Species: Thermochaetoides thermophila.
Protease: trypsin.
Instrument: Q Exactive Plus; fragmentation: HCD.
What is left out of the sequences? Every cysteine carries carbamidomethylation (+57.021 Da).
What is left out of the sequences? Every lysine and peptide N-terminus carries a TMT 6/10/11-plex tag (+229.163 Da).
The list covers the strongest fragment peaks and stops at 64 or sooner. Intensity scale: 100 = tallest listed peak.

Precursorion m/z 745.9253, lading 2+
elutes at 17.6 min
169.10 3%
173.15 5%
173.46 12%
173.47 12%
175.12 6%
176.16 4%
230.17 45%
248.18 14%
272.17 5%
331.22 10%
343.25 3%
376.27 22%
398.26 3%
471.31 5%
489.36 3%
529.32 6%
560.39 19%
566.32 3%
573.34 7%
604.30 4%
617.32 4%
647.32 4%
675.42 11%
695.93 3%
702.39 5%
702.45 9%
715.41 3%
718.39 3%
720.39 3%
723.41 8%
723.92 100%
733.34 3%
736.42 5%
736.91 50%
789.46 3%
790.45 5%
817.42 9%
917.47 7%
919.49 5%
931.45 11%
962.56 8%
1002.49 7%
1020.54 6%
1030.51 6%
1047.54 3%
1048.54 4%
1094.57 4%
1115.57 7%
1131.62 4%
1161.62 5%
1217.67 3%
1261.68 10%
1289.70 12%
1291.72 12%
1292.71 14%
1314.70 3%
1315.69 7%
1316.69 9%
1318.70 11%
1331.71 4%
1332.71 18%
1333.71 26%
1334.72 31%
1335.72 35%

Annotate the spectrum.
376.27 y1 +K | 489.36 y2 +L | 560.39 y3 +A | 675.42 y4 +D | 789.46 y5 +N | 1047.54 y7 +EE | 331.22 b1 +T | 573.34 b3 +LE | 702.39 b4 +E | 931.45 b6 +ND | 1002.49 b7 +A | 1115.57 b8 +L | 736.91 parent-18^2 | 230.17 cleaved tag | 1048.54 y7 iso1

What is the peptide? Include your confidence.
* TLEENDALK (99%)

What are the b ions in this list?
b1, b3, b4, b6, b7 and b8.